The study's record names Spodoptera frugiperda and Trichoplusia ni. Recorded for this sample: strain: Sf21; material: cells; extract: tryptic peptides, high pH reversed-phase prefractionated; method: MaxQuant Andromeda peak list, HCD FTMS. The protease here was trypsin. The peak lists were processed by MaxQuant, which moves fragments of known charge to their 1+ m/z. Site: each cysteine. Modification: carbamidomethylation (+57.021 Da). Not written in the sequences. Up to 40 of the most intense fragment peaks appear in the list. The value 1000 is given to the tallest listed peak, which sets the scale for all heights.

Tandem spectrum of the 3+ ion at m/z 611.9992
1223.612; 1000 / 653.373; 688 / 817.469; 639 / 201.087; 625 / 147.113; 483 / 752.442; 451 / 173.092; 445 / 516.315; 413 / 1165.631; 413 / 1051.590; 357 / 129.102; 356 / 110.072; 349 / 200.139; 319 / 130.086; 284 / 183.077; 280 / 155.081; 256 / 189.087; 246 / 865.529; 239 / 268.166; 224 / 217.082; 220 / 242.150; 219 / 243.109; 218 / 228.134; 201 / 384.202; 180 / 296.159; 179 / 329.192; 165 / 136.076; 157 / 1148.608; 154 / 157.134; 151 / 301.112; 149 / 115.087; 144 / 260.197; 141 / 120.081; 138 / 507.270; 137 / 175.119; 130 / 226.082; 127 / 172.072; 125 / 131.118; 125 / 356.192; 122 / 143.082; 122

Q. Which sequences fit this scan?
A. {"EAIQNLNGEIVHGQAIK": 0.99}

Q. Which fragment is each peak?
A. [(653.373, "y(6)+"), (201.087, "b(2)+"), (147.113, "y(1)+"), (752.442, "y(7)+"), (173.092, "a(2)+"), (516.315, "y(5)+"), (1165.631, "y(11)+"), (1051.590, "y(10)+"), (129.102, "y(1)-H2O+"), (110.072, "immonium H"), (200.139, "internal-NL-CO"), (130.086, "y(1)-NH3+"), (183.077, "b(2)-H2O+"), (865.529, "y(8)+"), (242.150, "internal-IQ"), (243.109, "internal-QN"), (228.134, "internal-NL"), (296.159, "b(3)-H2O+"), (1148.608, "y(11)-NH3+"), (301.112, "internal-NGE"), (260.197, "y(2)+"), (172.072, "internal-NG"), (356.192, "internal-IQN")]

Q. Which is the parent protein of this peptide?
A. RNA-binding protein lark isoform X1 (LOC118271581, A0A2H1VW38, Spodoptera frugiperda), residues 55 to 71.

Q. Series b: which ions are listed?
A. b2.